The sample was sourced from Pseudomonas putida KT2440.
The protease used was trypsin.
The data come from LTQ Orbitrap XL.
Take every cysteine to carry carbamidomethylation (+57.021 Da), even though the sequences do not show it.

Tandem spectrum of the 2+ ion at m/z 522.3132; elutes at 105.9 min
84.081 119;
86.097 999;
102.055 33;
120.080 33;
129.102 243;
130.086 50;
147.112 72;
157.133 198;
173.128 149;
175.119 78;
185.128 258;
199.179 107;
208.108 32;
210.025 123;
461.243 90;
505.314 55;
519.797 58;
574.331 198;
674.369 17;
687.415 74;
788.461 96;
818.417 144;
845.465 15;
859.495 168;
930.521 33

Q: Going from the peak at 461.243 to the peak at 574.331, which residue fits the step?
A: Gap of 113.088 observed, consistent with residue mass 113.084 for leucine or isoleucine (L/I).

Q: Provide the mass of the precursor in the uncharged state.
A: 1042.612 Da, which is the difference m/z − 1.00728 multiplied by 2.

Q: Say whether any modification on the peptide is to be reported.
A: Negative.

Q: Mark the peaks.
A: y(1)+ = 175.119, y(4)+ = 461.243, y(5)+ = 574.331, y(6)+ = 687.415, y(7)+ = 788.461, y(8)+ = 859.495, b(2)+ = 185.128, a(2)+ = 157.133, imm(L/I) = 86.097

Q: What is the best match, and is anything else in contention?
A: LAATLLQSAR (confidence 0.99)